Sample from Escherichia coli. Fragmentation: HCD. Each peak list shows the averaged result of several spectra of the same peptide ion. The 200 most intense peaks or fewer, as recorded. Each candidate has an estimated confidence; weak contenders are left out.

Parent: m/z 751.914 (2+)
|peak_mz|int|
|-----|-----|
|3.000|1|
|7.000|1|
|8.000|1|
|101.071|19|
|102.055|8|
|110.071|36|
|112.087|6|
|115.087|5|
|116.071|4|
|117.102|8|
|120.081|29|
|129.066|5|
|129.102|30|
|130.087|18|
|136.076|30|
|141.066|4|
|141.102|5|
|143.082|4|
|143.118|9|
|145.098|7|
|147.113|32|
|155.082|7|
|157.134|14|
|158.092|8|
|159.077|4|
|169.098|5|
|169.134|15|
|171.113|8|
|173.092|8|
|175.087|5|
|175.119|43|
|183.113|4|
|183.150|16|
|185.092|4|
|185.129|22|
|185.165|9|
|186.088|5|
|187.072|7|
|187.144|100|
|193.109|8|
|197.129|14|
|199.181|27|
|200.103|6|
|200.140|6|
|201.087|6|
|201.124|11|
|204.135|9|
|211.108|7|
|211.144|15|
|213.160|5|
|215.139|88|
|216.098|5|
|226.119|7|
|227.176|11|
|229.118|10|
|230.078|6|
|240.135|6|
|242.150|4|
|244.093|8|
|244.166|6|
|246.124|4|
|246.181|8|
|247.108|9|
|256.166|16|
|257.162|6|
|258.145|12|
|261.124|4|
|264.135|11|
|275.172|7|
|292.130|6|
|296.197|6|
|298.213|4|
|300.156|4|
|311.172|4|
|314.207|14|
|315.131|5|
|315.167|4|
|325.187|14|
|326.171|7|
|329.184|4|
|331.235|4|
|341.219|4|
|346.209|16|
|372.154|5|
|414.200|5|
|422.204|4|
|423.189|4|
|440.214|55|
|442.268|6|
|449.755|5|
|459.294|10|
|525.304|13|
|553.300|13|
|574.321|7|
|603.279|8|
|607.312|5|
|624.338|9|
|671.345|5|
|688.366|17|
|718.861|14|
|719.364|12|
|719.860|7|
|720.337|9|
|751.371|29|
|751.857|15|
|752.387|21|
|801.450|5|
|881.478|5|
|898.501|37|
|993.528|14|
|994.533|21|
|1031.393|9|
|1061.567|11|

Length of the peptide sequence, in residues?
13 residues long.

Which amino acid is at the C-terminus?
Residue: lysine (K).

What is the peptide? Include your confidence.
TLVQYPLNDIAQK
Conf.: 99%

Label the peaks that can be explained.
101.071 = immonium Q, 129.102 = y(1)-H2O, 130.087 = y(1)-NH3, 136.076 = immonium Y, 147.113 = y(1), 187.144 = a(2), 197.129 = b(2)-H2O, 215.139 = b(2), 257.162 = y(2)-H2O, 258.145 = y(2)-NH3, 275.172 = y(2), 296.197 = b(3)-H2O, 300.156 = int. DIA, 314.207 = b(3), 325.187 = int. PLN, 329.184 = y(3)-NH3, 341.219 = int. LVQ, 346.209 = y(3), 414.200 = int. NDIA, 440.214 = int. PLND, 442.268 = b(4), 449.755 = y(8)(2+), 459.294 = y(4), 553.300 = int. PLNDI, 574.321 = y(5), 624.338 = int. PLNDIA, 688.366 = y(6), 801.450 = y(7), 881.478 = y(8)-NH3, 898.501 = y(8), 1061.567 = y(9)